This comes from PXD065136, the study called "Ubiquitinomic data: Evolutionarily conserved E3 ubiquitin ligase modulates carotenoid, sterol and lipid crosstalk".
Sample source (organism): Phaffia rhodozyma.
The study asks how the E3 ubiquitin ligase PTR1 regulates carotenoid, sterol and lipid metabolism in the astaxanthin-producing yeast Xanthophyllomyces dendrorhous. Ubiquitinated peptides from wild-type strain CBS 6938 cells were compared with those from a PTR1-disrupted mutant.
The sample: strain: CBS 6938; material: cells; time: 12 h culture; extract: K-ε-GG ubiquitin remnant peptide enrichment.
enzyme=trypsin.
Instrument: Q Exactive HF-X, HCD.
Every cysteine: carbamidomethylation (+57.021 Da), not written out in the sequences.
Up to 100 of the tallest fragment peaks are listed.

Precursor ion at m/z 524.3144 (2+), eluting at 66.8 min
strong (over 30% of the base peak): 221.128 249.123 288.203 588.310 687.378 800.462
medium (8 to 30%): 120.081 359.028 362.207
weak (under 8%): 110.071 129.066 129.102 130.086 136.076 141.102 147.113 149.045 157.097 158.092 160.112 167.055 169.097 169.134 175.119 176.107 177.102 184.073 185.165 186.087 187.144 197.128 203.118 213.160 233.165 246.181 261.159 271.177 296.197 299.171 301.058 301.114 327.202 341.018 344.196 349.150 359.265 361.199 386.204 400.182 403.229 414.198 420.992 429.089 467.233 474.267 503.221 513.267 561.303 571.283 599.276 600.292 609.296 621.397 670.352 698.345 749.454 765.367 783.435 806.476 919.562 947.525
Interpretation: GALGQYVLVK
Certainty: fairly confident
Calculated mass: 1046.6124 Da
Intensity explained: 6%
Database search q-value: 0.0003
From protein: Zinc-binding oxidoreductase (A0A0F7STQ5)
Location: 107-116
Species: Phaffia rhodozyma
Order taken from the database: G1-A2, Y6-V7
Labelled peaks:
| m/z | ion |
|---|---|
| 129.066 | b2 |
| 129.102 | y1-H2O |
| 130.086 | y1-NH3 |
| 136.076 | imm. Y |
| 147.113 | y1 |
| 246.181 | y2 |
| 271.177 | a4 |
| 299.171 | b4 |
| 359.265 | y3 |
| 621.397 | y5 |
| 749.454 | y6 |
| 806.476 | y7 |
| 919.562 | y8 |
Probably mixed in: TFIVNADLR, charge 2, m/z 524.79; its peaks: y1 175.119, b2 249.123, y2 288.203, b3 362.207, y3 403.229, y4 474.267, y5 588.310, y6 687.378, y7 800.462, y8 947.525